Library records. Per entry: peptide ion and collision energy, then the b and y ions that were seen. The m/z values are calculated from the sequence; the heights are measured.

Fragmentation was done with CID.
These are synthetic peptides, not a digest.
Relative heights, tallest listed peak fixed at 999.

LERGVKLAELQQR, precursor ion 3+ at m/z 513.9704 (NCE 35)
m_z 175.119 height 337 ion y(1)+
m_z 200.121 height 21 ion b(3)++
m_z 216.122 height 32 ion y(3)++
m_z 228.632 height 42 ion b(4)++
m_z 243.134 height 63 ion b(2)+
m_z 272.664 height 84 ion y(4)++
m_z 278.166 height 63 ion b(5)++
m_z 303.178 height 147 ion y(2)+
m_z 337.185 height 32 ion y(5)++
m_z 342.214 height 189 ion b(6)++
m_z 372.704 height 95 ion y(6)++
m_z 398.756 height 568 ion b(7)++
m_z 399.235 height 526 ion b(3)+
m_z 429.246 height 305 ion y(7)++
m_z 431.236 height 641 ion y(3)+
m_z 434.274 height 442 ion b(8)++
m_z 456.257 height 231 ion b(4)+
m_z 493.293 height 368 ion y(8)++
m_z 498.795 height 494 ion b(9)++
m_z 542.827 height 42 ion y(9)++
m_z 544.320 height 789 ion y(4)+
m_z 555.325 height 725 ion b(5)+
m_z 571.338 height 179 ion y(10)++
m_z 619.367 height 116 ion b(11)++
m_z 649.389 height 137 ion y(11)++
m_z 673.363 height 894 ion y(5)+
m_z 683.420 height 768 ion b(6)+
m_z 713.910 height 95 ion y(12)++
m_z 744.400 height 999 ion y(6)+
m_z 796.504 height 105 ion b(7)+
m_z 857.484 height 179 ion y(7)+
m_z 867.541 height 53 ion b(8)+
m_z 996.584 height 21 ion b(9)+

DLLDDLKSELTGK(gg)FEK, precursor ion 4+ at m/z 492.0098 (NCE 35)
m_z 229.118 height 60 ion b(2)+
m_z 412.219 height 10 ion y(6)++
m_z 465.261 height 90 ion y(11)+++
m_z 468.761 height 10 ion y(7)++
m_z 503.603 height 10 ion y(12)+++
m_z 541.946 height 170 ion y(13)+++
m_z 572.256 height 10 ion b(5)+
m_z 579.640 height 999 ion y(14)+++
m_z 754.901 height 20 ion y(12)++

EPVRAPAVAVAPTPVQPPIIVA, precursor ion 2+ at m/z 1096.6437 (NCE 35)
m_z 482.272 height 30 ion b(4)+
m_z 512.344 height 110 ion y(5)+
m_z 553.309 height 20 ion b(5)+
m_z 630.359 height 20 ion b(13)++
m_z 650.362 height 40 ion b(6)+
m_z 721.399 height 10 ion b(7)+
m_z 820.468 height 70 ion b(8)+
m_z 836.524 height 150 ion y(8)+
m_z 840.975 height 80 ion b(17)++
m_z 891.505 height 40 ion b(9)+
m_z 933.577 height 160 ion y(9)+
m_z 946.044 height 220 ion b(19)++
m_z 983.596 height 30 ion y(20)++
m_z 990.573 height 260 ion b(10)+
m_z 1002.586 height 609 ion b(20)++
m_z 1032.122 height 30 ion y(21)++
m_z 1034.625 height 240 ion y(10)+
m_z 1052.120 height 999 ion b(21)++
m_z 1061.610 height 649 ion b(11)+
m_z 1131.677 height 659 ion y(11)+
m_z 1158.663 height 220 ion b(12)+
m_z 1202.714 height 250 ion y(12)+
m_z 1259.711 height 60 ion b(13)+
m_z 1301.783 height 20 ion y(13)+
m_z 1356.763 height 120 ion b(14)+
m_z 1372.820 height 60 ion y(14)+
m_z 1471.888 height 10 ion y(15)+
m_z 1542.925 height 20 ion y(16)+
m_z 1639.978 height 20 ion y(17)+
m_z 1680.943 height 230 ion b(17)+

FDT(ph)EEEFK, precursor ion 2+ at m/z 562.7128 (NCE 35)
m_z 263.103 height 589 ion b(2)+
m_z 276.637 height 150 ion y(4)++
m_z 294.181 height 999 ion y(2)+
m_z 341.158 height 30 ion y(5)++
m_z 423.224 height 290 ion y(3)+
m_z 431.665 height 70 ion y(6)++
m_z 444.117 height 420 ion b(3)+
m_z 489.179 height 60 ion y(7)++
m_z 552.266 height 569 ion y(4)+
m_z 573.159 height 50 ion b(4)+
m_z 681.309 height 659 ion y(5)+
m_z 702.202 height 120 ion b(5)+
m_z 831.244 height 210 ion b(6)+
m_z 862.323 height 569 ion y(6)+
m_z 977.350 height 360 ion y(7)+
m_z 978.313 height 200 ion b(7)+

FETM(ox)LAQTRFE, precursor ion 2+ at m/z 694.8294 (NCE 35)
m_z 277.118 height 150 ion b(2)+
m_z 295.129 height 330 ion y(2)+
m_z 378.166 height 90 ion b(3)+
m_z 451.230 height 529 ion y(3)+
m_z 506.250 height 20 ion y(8)++
m_z 525.201 height 160 ion b(4)+
m_z 547.769 height 509 ion b(9)++
m_z 552.278 height 889 ion y(4)+
m_z 556.774 height 749 ion y(9)++
m_z 621.303 height 869 ion b(10)++
m_z 638.285 height 280 ion b(5)+
m_z 680.336 height 619 ion y(5)+
m_z 709.323 height 230 ion b(6)+
m_z 751.373 height 999 ion y(6)+
m_z 837.381 height 350 ion b(7)+
m_z 864.457 height 529 ion y(7)+
m_z 938.429 height 200 ion b(8)+
m_z 1011.493 height 190 ion y(8)+
m_z 1094.530 height 759 ion b(9)+
m_z 1112.541 height 400 ion y(9)+
m_z 1241.583 height 40 ion y(10)+

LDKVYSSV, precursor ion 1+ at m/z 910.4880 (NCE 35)
m_z 357.213 height 140 ion b(3)+
m_z 456.282 height 769 ion b(4)+
m_z 554.282 height 70 ion y(5)+
m_z 619.345 height 999 ion b(5)+
m_z 682.377 height 320 ion y(6)+
m_z 706.377 height 729 ion b(6)+
m_z 793.409 height 929 ion b(7)+
m_z 797.404 height 40 ion y(7)+

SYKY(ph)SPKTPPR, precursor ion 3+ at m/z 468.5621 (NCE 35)
m_z 136.589 height 10 ion y(2)++
m_z 175.119 height 50 ion y(1)+
m_z 185.116 height 30 ion y(3)++
m_z 235.640 height 20 ion y(4)++
m_z 251.103 height 70 ion b(2)+
m_z 272.172 height 50 ion y(2)+
m_z 348.214 height 30 ion y(6)++
m_z 355.133 height 10 ion b(5)++
m_z 369.224 height 509 ion y(3)+
m_z 379.198 height 90 ion b(3)+
m_z 391.730 height 30 ion y(7)++
m_z 403.660 height 20 ion b(6)++
m_z 467.707 height 10 ion b(7)++
m_z 513.244 height 300 ion y(8)++
m_z 518.231 height 250 ion b(8)++
m_z 577.292 height 999 ion y(9)++
m_z 598.367 height 20 ion y(5)+
m_z 622.227 height 30 ion b(4)+
m_z 658.824 height 30 ion y(10)++
m_z 695.420 height 20 ion y(6)+
m_z 709.259 height 120 ion b(5)+
m_z 782.452 height 20 ion y(7)+
m_z 806.312 height 60 ion b(6)+
m_z 934.407 height 30 ion b(7)+
m_z 1025.482 height 10 ion y(8)+

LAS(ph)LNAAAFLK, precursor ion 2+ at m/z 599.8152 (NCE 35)
m_z 185.128 height 130 ion b(2)+
m_z 260.197 height 160 ion y(2)+
m_z 352.127 height 110 ion b(3)+
m_z 367.713 height 330 ion y(7)++
m_z 407.265 height 450 ion y(3)+
m_z 424.255 height 20 ion y(8)++
m_z 465.211 height 390 ion b(4)+
m_z 478.302 height 420 ion y(4)+
m_z 507.755 height 60 ion y(9)++
m_z 543.273 height 679 ion y(10)++
m_z 549.340 height 509 ion y(5)+
m_z 579.254 height 130 ion b(5)+
m_z 620.377 height 529 ion y(6)+
m_z 650.291 height 50 ion b(6)+
m_z 721.328 height 70 ion b(7)+
m_z 734.420 height 999 ion y(7)+
m_z 792.365 height 40 ion b(8)+
m_z 847.504 height 250 ion y(8)+
m_z 939.434 height 50 ion b(9)+
m_z 1014.502 height 529 ion y(9)+
m_z 1052.518 height 60 ion b(10)+
m_z 1085.539 height 50 ion y(10)+

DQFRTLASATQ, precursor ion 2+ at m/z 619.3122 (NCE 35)
m_z 244.093 height 30 ion b(2)+
m_z 248.124 height 410 ion y(2)+
m_z 319.161 height 30 ion y(3)+
m_z 391.161 height 10 ion b(3)+
m_z 406.193 height 120 ion y(4)+
m_z 460.235 height 10 ion b(8)++
m_z 477.230 height 180 ion y(5)+
m_z 495.754 height 40 ion b(9)++
m_z 497.769 height 10 ion y(9)++
m_z 546.278 height 170 ion b(10)++
m_z 547.262 height 90 ion b(4)+
m_z 561.799 height 30 ion y(10)++
m_z 590.314 height 30 ion y(6)+
m_z 648.310 height 20 ion b(5)+
m_z 691.362 height 60 ion y(7)+
m_z 761.394 height 210 ion b(6)+
m_z 832.431 height 300 ion b(7)+
m_z 847.463 height 40 ion y(8)+
m_z 919.463 height 110 ion b(8)+
m_z 990.500 height 999 ion b(9)+
m_z 994.532 height 70 ion y(9)+
m_z 1091.548 height 340 ion b(10)+

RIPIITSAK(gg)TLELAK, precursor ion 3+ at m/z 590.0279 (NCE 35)
m_z 218.150 height 130 ion y(2)+
m_z 240.668 height 10 ion b(4)++
m_z 270.192 height 170 ion b(2)+
m_z 287.184 height 30 ion y(5)++
m_z 297.210 height 70 ion b(5)++
m_z 331.234 height 300 ion y(3)+
m_z 347.734 height 150 ion b(6)++
m_z 367.245 height 20 ion b(3)+
m_z 391.250 height 20 ion b(7)++
m_z 426.769 height 50 ion b(8)++
m_z 458.777 height 470 ion y(7)++
m_z 460.277 height 450 ion y(4)+
m_z 480.329 height 799 ion b(4)+
m_z 494.295 height 430 ion y(8)++
m_z 537.811 height 719 ion y(9)++
m_z 547.838 height 240 ion b(9)++
m_z 573.361 height 480 ion y(5)+
m_z 593.413 height 220 ion b(5)+
m_z 598.362 height 40 ion b(10)++
m_z 644.877 height 100 ion y(11)++
m_z 654.904 height 120 ion b(11)++
m_z 674.408 height 999 ion y(6)+
m_z 694.461 height 619 ion b(6)+
m_z 701.419 height 90 ion y(12)++
m_z 719.425 height 320 ion b(12)++
m_z 749.946 height 120 ion y(13)++
m_z 775.967 height 240 ion b(13)++
m_z 781.493 height 340 ion b(7)+
m_z 806.488 height 80 ion y(14)++
m_z 811.485 height 829 ion b(14)++
m_z 852.530 height 370 ion b(8)+
m_z 916.546 height 500 ion y(7)+
m_z 987.583 height 140 ion y(8)+
m_z 1074.615 height 150 ion y(9)+
m_z 1094.668 height 30 ion b(9)+
m_z 1175.663 height 90 ion y(10)+

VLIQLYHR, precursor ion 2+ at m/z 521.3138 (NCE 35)
m_z 175.119 height 110 ion y(1)+
m_z 213.160 height 310 ion b(2)+
m_z 294.666 height 30 ion y(4)++
m_z 312.178 height 180 ion y(2)+
m_z 326.244 height 90 ion b(3)+
m_z 358.696 height 80 ion y(5)++
m_z 415.238 height 999 ion y(6)++
m_z 434.258 height 20 ion b(7)++
m_z 454.302 height 100 ion b(4)+
m_z 471.780 height 320 ion y(7)++
m_z 475.241 height 470 ion y(3)+
m_z 567.386 height 100 ion b(5)+
m_z 588.325 height 500 ion y(4)+
m_z 716.384 height 699 ion y(5)+
m_z 730.450 height 60 ion b(6)+
m_z 829.468 height 599 ion y(6)+
m_z 867.509 height 170 ion b(7)+
m_z 942.552 height 20 ion y(7)+

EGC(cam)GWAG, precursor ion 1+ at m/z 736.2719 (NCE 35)
m_z 333.156 height 45 ion y(3)+
m_z 347.102 height 68 ion b(3)+
m_z 390.177 height 23 ion y(4)+
m_z 404.123 height 182 ion b(4)+
m_z 550.208 height 114 ion y(5)+
m_z 590.203 height 976 ion b(5)+
m_z 661.240 height 999 ion b(6)+